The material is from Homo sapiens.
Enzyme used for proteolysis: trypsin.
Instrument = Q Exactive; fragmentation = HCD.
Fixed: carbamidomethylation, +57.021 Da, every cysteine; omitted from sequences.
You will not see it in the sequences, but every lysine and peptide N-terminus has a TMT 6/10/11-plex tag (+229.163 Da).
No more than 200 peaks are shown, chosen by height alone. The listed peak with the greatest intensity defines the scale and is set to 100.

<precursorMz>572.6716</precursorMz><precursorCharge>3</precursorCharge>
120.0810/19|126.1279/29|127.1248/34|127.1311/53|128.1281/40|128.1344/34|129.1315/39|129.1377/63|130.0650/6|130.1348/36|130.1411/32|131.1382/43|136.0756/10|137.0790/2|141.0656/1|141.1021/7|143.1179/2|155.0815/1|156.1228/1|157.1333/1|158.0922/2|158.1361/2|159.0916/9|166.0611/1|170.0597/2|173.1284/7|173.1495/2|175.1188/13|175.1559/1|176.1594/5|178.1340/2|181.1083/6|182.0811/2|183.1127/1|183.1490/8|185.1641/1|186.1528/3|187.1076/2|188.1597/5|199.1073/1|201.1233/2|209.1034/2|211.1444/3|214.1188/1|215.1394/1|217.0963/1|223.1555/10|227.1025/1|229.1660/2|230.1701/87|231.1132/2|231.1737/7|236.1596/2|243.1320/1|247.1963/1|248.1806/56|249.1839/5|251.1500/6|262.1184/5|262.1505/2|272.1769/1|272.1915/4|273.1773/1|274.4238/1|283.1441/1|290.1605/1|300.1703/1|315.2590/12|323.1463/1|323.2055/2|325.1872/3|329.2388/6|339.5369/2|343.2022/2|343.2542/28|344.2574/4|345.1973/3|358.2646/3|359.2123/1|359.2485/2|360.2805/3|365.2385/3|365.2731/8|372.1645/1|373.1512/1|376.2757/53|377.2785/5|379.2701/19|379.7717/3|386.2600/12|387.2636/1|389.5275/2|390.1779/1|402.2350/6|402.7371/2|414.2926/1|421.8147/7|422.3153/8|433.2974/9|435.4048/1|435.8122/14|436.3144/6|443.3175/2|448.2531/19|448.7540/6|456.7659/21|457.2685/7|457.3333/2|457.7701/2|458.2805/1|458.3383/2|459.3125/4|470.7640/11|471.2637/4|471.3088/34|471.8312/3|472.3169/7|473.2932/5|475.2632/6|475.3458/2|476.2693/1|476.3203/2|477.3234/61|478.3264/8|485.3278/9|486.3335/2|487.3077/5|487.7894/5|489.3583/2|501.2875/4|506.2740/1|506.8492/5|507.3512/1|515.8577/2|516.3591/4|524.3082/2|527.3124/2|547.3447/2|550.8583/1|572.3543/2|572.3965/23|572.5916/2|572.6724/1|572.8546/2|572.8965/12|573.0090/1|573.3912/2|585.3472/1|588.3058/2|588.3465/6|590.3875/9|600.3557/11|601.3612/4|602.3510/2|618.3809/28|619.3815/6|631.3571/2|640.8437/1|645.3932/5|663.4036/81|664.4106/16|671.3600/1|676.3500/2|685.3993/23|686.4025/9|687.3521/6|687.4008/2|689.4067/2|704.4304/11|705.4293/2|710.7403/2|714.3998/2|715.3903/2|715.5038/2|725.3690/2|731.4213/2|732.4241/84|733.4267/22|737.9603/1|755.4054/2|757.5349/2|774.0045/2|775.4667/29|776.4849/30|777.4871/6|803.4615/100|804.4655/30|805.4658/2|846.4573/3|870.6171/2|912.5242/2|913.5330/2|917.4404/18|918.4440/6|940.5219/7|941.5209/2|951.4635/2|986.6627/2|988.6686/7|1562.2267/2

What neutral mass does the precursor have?
That works out to 1714.993 Da: (m/z − 1.00728) × 3.

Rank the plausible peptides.
IQFNAHIWTK
ID confidence: very strong

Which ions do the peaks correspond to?
immonium F 120.0810
tag reporter 126.1279
tag reporter 127.1248
tag reporter 127.1311
tag reporter 128.1281
tag reporter 128.1344
tag reporter 129.1315
tag reporter 129.1377
tag reporter 130.1348
tag reporter 130.1411
tag reporter 131.1382
immonium W 159.0916
int(AH-28) 181.1083
int(AH) 209.1034
int(HI-28) 223.1555
cleaved tag 230.1701
cleaved tag M+1 231.1737
int(HI) 251.1500
int(FN) 262.1184
int(IW-28) 272.1769
int(IW) 300.1703
a_1 315.2590
int(NAH) 323.1463
b_1 343.2542
b_1 M+1 344.2574
y_1-18 358.2646
y_1-17 359.2485
y_1 376.2757
y_1 M+1 377.2785
int(QFN) 390.1779
a_2 443.3175
y_2-18 459.3125
b_6^2 470.7640
b_6^2 M+1 471.2637
b_2 471.3088
b_2 M+1 472.3169
y_2 477.3234
y_2 M+1 478.3264
parent^3 572.6724
parent^3 M+1 573.0090
a_3 590.3875
b_3 618.3809
b_3 M+1 619.3815
y_3-18 645.3932
y_3 663.4036
y_3 M+1 664.4106
a_4 704.4304
a_4 M+1 705.4293
b_4 732.4241
b_4 M+1 733.4267
a_5 775.4667
y_4 776.4849
y_4 M+1 777.4871
b_5 803.4615
b_5 M+1 804.4655
b_5 M+2 805.4658
a_6 912.5242
a_6 M+1 913.5330
b_6 940.5219
b_6 M+1 941.5209

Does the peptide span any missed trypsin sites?
No.

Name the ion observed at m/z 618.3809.
m/z 618.3809 corresponds to b_3, i.e. the first 3 residues (IQF), charge 1+.

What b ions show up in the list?
b1, b2, b3, b4, b5 and b6.

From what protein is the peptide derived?
Oxysterol-binding protein-related protein 9 (OSBPL9, Q96SU4), residues 517 to 526.